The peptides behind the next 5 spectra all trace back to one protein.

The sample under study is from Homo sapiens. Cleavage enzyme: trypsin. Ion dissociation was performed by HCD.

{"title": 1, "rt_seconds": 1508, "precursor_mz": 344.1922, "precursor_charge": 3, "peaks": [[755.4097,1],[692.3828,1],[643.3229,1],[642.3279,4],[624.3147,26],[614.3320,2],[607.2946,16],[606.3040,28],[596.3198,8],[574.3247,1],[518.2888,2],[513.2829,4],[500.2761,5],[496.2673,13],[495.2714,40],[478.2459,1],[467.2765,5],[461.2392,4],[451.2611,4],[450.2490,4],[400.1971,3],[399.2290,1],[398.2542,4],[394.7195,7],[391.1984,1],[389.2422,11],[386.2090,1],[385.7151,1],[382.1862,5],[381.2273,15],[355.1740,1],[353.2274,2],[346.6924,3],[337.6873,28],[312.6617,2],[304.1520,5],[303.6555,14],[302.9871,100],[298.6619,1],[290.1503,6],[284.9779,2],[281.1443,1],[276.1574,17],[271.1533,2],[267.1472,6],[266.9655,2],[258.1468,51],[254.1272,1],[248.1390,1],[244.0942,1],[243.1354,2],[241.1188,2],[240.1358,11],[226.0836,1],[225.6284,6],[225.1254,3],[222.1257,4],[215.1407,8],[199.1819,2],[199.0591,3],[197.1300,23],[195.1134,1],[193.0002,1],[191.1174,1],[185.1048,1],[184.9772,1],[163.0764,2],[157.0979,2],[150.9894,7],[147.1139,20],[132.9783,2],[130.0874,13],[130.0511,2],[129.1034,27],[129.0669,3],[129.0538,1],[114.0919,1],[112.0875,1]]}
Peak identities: y1 +K = 147.1139 | y2 +E = 276.1574 | y3 +L = 389.2422 | y4 +E = 518.2888 | y6++ +RN = 394.7195 | y7++ +I = 451.2611 | b2 +EI = 243.1354 | b4 +RN = 513.2829 | b5 +E = 642.3279 | b6 +L = 755.4097 | y1-H2O = 129.1034 | y1-NH3 = 130.0874 | y2-H2O = 258.1468 | y4-H2O = 500.2761 | y6-H2O++ = 385.7151 | y6-NH3++ = 386.2090 | b2-H2O = 225.1254 | b3-H2O = 381.2273 | b3-H2O++ = 191.1174 | b4-H2O = 495.2714 | b4-H2O++ = 248.1390 | b5-H2O = 624.3147 | b5-H2O++ = 312.6617 | a2 = 215.1407 | a5 = 614.3320 | int(RNE-H2O) = 382.1862 | int(RNE) = 400.1971 | immonium R-NH3 = 112.0875
Candidate sequences:
1. EIRNELEK, probability 0.99

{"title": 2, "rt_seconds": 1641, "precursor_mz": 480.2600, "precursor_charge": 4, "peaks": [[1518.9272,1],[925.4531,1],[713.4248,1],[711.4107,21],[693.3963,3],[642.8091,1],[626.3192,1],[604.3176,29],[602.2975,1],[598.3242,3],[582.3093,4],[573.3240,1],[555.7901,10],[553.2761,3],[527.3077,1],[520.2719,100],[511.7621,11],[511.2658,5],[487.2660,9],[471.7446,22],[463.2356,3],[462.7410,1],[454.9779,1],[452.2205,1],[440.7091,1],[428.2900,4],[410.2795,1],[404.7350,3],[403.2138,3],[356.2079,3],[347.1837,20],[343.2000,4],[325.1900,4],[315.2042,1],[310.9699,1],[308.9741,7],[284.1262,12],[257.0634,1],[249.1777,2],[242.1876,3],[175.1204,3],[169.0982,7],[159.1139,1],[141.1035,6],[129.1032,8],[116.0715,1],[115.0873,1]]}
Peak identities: y1 +R = 175.1204 | y5 = 487.2660 | y6 +D = 602.2975 | y9++ +PSR = 471.7446 | y10++ +P = 520.2719 | y10+++ = 347.1837 | y11++ +A = 555.7901 | y12++ +P = 604.3176 | y12+++ = 403.2138 | b2 +LK = 242.1876 | b4 +SV = 428.2900 | b7 +PAD = 711.4107 | b7++ = 356.2079 | b8++ +P = 404.7350 | y9-NH3 = 925.4531 | y9-H2O++ = 462.7410 | y9-NH3++ = 463.2356 | y10-H2O++ = 511.2658 | y10-NH3++ = 511.7621 | b4-H2O = 410.2795 | b7-H2O = 693.3963 | int(PA-CO) = 141.1035 | int(PA) = 169.0982 | int(PAD) = 284.1262 | int(KSV) = 315.2042 | int(PADPA) = 452.2205 | int(PPSRD) = 553.2761
Candidate sequences:
1. LKSVPADPAPPSRDGPASR, probability 0.90

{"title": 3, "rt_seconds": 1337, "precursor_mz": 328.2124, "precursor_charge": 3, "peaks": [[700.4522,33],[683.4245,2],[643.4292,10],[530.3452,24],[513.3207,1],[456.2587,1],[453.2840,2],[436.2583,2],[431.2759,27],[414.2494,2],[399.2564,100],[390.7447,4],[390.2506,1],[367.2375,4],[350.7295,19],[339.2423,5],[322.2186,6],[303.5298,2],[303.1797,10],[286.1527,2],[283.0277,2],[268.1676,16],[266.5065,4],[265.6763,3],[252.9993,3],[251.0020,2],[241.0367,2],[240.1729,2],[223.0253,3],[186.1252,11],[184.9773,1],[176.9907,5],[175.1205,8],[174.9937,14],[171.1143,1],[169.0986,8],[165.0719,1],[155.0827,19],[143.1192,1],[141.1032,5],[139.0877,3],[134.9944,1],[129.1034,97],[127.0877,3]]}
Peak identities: y1 +R = 175.1205 | y2 +Q = 303.1797 | y3 +K = 431.2759 | y4 +V = 530.3452 | y4++ = 265.6763 | y5 +L = 643.4292 | y5++ = 322.2186 | y6 +G = 700.4522 | y6++ = 350.7295 | y7++ +P = 399.2564 | y7+++ = 266.5065 | b2 +GK = 186.1252 | b5 +PGL = 453.2840 | y2-NH3 = 286.1527 | y3-NH3 = 414.2494 | y4-NH3 = 513.3207 | y6-NH3 = 683.4245 | y7-NH3++ = 390.7447 | b2-NH3 = 169.0986 | b5-NH3 = 436.2583 | b6-NH3++ = 268.1676 | int(PG-CO) = 127.0877 | int(GL-CO) = 143.1192 | int(PG) = 155.0827 | int(GL) = 171.1143 | int(PGLV) = 367.2375
Candidate sequences:
1. GKPGLVKQR, probability 0.99

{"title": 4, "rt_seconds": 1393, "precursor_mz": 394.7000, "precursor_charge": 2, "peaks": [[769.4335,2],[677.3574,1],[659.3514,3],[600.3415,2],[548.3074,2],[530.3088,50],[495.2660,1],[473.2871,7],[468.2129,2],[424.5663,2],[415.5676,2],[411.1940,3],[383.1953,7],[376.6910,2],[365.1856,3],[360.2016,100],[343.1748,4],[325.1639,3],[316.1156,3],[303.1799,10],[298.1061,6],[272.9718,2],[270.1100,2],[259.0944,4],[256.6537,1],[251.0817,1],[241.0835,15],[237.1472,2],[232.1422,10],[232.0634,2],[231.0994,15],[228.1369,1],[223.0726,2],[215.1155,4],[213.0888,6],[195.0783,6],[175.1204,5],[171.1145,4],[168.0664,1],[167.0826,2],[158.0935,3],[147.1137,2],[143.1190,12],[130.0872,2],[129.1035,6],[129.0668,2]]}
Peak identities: y1 +R = 175.1204 | y2 +G = 232.1422 | y3 +A = 303.1799 | y4 +G = 360.2016 | y5 +L = 473.2871 | y5++ = 237.1472 | y6 +G = 530.3088 | y7 +E = 659.3514 | b2 +EE = 259.0944 | b3 +G = 316.1156 | y1-NH3 = 158.0935 | y2-NH3 = 215.1155 | y4-NH3 = 343.1748 | b2-H2O = 241.0835 | b3-H2O = 298.1061 | b4-H2O = 411.1940 | b5-H2O = 468.2129 | a2 = 231.0994 | int(GA) = 129.0668 | int(GL-CO) = 143.1190 | int(GL) = 171.1145 | int(GLG) = 228.1369
Candidate sequences:
1. EEGLGAGR, probability 0.99

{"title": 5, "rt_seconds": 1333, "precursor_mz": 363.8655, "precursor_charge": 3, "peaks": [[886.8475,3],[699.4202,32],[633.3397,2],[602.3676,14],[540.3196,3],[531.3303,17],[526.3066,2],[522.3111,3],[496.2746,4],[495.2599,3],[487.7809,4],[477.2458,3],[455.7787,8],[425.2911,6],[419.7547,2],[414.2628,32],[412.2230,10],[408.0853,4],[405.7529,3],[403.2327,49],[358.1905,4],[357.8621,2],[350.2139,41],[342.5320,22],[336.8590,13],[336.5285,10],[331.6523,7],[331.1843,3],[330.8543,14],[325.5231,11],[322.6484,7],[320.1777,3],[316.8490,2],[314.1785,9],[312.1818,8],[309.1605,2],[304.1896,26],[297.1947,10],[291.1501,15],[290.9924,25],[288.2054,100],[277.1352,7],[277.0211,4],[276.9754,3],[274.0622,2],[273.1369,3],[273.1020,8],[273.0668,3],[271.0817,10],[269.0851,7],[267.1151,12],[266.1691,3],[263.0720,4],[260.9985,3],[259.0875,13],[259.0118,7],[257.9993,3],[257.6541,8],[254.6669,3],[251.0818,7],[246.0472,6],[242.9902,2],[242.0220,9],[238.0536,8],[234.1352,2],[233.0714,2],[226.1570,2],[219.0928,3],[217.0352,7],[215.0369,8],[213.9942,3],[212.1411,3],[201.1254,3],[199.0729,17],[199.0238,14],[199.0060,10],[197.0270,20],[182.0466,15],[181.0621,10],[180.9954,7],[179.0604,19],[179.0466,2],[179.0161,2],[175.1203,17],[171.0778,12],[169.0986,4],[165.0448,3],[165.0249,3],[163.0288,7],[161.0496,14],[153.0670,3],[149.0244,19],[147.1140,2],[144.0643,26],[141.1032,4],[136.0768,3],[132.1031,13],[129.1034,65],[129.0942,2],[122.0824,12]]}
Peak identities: y1 +R = 175.1203 | y2 +L = 288.2054 | y3 +D = 403.2327 | y4 +K = 531.3303 | y4++ = 266.1691 | y5 +A = 602.3676 | y6 +P = 699.4202 | y6++ = 350.2139 | y7++ +K = 414.2628 | y8++ +M(+15.99) = 487.7809 | y8+++ = 325.5231 | b2 +DM(+15.99) = 263.0720 | y4-NH3++ = 257.6541 | y7-NH3++ = 405.7529 | y8-CH4SO++ = 455.7787 | b2-CH4SO = 199.0729 | b5-CH4SO = 495.2599 | precursor-CH4SO+++ = 342.5320 | precursor-H2O+++ = 357.8621 | precursor-NH3+++ = 358.1905 | int(KPA) = 297.1947 | int(PAKD) = 412.2230 | int(KPAK) = 425.2911
Candidate sequences:
1. DM(+15.99)KPAKDLR, probability 0.99

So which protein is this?
Protein phosphatase Slingshot homolog 1 (SSH1, Q8WYL5).

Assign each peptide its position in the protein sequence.
EIRNELEK (275-282), EEGLGAGR (593-600), DMKPAKDLR (782-790), LKSVPADPAPPSRDGPASR (832-850), GKPGLVKQR (946-954).

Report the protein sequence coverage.
53 of its 1049 residues (5%).